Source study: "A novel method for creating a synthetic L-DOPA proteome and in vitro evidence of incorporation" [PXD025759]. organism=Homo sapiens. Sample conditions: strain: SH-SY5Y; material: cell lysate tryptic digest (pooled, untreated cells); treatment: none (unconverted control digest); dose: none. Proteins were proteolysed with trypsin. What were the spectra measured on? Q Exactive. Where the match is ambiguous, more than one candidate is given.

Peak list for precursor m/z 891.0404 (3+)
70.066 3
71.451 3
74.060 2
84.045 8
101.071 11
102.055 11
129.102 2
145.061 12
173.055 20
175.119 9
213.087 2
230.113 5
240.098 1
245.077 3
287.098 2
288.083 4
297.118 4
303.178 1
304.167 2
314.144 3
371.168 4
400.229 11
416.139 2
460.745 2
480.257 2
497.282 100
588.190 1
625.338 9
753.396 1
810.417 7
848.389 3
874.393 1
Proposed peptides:
1) (+43.01)-EDGNEEDKENQGDETQGQQPPQR	40%
Measured neutral mass: 2670.099 Da
Peak assignments: 70.066: imm P, 74.060: imm T, 84.045: imm E-18, 101.071: imm Q, 102.055: imm E, 145.061: a1, 173.055: b1, 175.119: y1, 230.113: int(TQ), 245.077: int(ED), 287.098: int(DGN), 288.083: b2, 303.178: y2, 314.144: int(QGQ), 400.229: y3, 416.139: int(DGNE), 480.257: y4-17, 497.282: y4, 588.190: b5, 625.338: y5, 753.396: y6, 810.417: y7